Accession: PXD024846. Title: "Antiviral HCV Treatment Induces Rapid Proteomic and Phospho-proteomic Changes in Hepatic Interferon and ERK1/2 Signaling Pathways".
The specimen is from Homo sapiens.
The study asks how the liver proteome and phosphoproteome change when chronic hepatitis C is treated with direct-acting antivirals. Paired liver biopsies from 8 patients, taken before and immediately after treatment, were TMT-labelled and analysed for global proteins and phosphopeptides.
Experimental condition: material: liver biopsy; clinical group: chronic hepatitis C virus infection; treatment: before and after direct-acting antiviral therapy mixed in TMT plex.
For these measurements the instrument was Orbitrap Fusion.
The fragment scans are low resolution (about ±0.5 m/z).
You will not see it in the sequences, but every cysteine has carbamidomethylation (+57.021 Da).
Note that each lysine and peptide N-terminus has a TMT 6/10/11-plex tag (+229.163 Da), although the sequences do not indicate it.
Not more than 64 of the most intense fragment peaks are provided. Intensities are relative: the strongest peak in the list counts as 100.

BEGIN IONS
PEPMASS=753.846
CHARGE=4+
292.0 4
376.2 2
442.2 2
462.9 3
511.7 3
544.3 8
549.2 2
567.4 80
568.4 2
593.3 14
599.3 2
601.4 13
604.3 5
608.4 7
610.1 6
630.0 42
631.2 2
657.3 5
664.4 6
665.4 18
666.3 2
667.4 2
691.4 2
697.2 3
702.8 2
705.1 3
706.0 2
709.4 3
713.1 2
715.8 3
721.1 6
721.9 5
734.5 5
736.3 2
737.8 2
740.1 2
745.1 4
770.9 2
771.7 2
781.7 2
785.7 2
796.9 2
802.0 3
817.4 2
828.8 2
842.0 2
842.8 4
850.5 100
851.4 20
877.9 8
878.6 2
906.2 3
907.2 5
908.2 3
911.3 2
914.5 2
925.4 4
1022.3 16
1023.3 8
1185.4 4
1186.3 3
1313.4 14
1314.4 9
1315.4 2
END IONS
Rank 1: SYS[+79.9663]PYDYQPCLAGPNQDFHSK
Probability: 0.80
Runners-up: S[+79.9663]YSPYDYQPCLAGPNQDFHSK (confidence 0.15)
Too few site-determining ions to place the modification firmly.
From protein: Tensin-1 (TNS1, Q9HBL0); Precursor neutral mass: 3011.355 Da
Fragment annotation under the best match:
y8^2: 601.4
y9^2: 630.0
y10^2: 665.4
y11^2: 721.9
y12^2: 802.0
y13^2: 850.5
y13^3: 567.4
y15^3: 664.4
b5: 907.2
b6: 1022.3
b7: 1185.4
b7^2: 593.3
b8: 1313.4
b12^2: 877.9
b3-98: 549.2
b7-98^2: 544.3
b12-98^2: 828.8
b5 isotope: 908.2
b6 isotope: 1023.3
b7 isotope: 1186.3
b8 isotope: 1314.4